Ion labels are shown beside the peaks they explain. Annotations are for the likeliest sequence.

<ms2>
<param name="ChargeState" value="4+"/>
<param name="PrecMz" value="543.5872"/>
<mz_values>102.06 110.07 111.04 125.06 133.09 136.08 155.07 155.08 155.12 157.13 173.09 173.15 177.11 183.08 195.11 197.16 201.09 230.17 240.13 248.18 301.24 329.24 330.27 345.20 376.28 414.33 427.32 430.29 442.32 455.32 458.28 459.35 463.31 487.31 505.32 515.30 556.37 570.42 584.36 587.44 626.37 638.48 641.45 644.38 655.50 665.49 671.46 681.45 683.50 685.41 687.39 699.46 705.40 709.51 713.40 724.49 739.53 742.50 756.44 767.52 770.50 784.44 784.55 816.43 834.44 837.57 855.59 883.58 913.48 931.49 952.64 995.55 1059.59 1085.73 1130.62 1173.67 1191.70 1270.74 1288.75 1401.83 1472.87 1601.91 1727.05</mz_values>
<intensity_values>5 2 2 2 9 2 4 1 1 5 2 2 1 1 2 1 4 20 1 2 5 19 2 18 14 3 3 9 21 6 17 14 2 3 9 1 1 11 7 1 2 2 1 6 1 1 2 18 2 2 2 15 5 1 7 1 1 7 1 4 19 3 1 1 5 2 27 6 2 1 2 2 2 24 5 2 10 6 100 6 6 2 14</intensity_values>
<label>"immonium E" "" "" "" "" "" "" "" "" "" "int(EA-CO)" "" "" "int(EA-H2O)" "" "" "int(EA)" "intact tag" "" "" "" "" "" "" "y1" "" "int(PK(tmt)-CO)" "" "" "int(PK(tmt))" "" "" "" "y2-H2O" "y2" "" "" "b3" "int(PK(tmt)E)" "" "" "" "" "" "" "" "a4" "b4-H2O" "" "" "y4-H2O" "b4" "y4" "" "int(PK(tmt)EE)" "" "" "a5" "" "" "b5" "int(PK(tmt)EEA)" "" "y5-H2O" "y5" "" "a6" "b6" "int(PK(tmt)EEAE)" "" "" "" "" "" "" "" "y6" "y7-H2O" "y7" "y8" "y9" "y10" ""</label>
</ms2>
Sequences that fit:
#1 VIK(tmt)EALPK(tmt)EEAEK(tmt) [firm]
Modified residues: a TMT 6/10/11-plex tag on K3, a TMT 6/10/11-plex tag on K8 and a TMT 6/10/11-plex tag on K13
Elemental formula: C90[13C]12H174N19[15N]3O28
Mass error: +0.7 ppm
Explained intensity: 59%
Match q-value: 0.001
Taxon: Staphylococcus aureus
Measured neutral mass: 2170.320 Da
Order not shown by the fragments: V1-K3, E10-A11

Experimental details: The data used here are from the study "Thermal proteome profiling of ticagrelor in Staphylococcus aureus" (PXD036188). The sample was obtained from Staphylococcus aureus. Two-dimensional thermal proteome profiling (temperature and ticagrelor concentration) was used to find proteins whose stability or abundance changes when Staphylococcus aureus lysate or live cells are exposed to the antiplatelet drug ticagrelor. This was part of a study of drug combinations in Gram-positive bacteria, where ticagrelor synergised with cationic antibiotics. Recorded for this sample: tmt mix: ticagrelor doses and temperatures (2D thermal proteome profiling). The enzyme used for digestion was trypsin. Measured on Q Exactive.